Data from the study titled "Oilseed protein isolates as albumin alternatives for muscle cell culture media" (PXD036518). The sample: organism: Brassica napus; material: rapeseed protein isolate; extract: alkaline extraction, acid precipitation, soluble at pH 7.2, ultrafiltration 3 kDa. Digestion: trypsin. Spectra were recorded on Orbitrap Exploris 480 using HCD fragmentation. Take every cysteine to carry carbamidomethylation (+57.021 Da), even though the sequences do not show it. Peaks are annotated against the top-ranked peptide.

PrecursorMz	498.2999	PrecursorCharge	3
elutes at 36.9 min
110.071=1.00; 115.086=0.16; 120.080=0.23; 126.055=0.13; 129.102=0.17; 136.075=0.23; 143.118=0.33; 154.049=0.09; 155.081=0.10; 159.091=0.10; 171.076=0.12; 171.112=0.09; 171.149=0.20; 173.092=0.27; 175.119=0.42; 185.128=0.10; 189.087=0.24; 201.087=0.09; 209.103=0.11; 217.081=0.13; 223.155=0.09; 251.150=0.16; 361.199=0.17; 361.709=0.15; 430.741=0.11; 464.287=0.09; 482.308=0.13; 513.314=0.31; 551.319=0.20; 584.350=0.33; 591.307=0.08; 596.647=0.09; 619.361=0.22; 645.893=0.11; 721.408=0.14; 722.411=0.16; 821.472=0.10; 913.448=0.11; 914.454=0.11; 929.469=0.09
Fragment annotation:
m/z 120.080: b2-NH3²⁺
m/z 175.119: y1
m/z 482.308: y4
m/z 619.361: y11²⁺
Top hit: VRGPFQVARPPIR
Conf.: 35%
Runners-up: VRGPFQVARPPLR 35%